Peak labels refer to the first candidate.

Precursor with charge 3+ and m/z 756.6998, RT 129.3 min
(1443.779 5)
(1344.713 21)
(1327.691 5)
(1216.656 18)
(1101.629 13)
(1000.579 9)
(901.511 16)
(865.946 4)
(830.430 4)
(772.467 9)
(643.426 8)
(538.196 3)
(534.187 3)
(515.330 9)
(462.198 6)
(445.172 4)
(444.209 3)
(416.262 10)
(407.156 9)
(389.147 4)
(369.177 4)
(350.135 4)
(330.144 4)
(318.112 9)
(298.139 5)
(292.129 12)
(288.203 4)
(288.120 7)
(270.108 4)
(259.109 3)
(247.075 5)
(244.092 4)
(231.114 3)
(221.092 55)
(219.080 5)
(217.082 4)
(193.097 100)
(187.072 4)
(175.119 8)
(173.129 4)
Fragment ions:
* 175.119 = y1
* 187.072 = internal-AD
* 193.097 = a2
* 217.082 = internal-DT
* 219.080 = internal-DM-CO
* 221.092 = b2
* 244.092 = internal-QD
* 247.075 = internal-DM
* 270.108 = internal-ADT-H2O
* 288.120 = internal-ADT
* 288.203 = y2
* 292.129 = b3
* 318.112 = internal-ADM
* 350.135 = internal-YAD
* 389.147 = b4-H2O
* 407.156 = b4
* 416.262 = y3
* 444.209 = internal-DTVQ
* 515.330 = y4
* 538.196 = b5
* 643.426 = y5
* 772.467 = y6
* 830.430 = y14++
* 865.946 = y15++
* 901.511 = y7
* 1000.579 = y8
* 1101.629 = y9
* 1216.656 = y10
* 1327.691 = y11-NH3
* 1344.713 = y11
* 1443.779 = y12
Call: GYADMADTVQDTVEEKVQLR
Posterior probability: 0.99
Runners-up: nothing close
Modified residues: none
Elemental formula: C95H154N26O36S
Mass error: +1.6 ppm
Intensity explained: 91%
Order taken from the database: G1-Y2, D7-T8

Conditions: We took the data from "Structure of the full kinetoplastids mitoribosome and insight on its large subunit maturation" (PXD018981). The study covers Leishmania tarentolae and Trypanosoma cruzi cruzi. Digestion enzyme: trypsin. The instrument in this experiment was Q Exactive.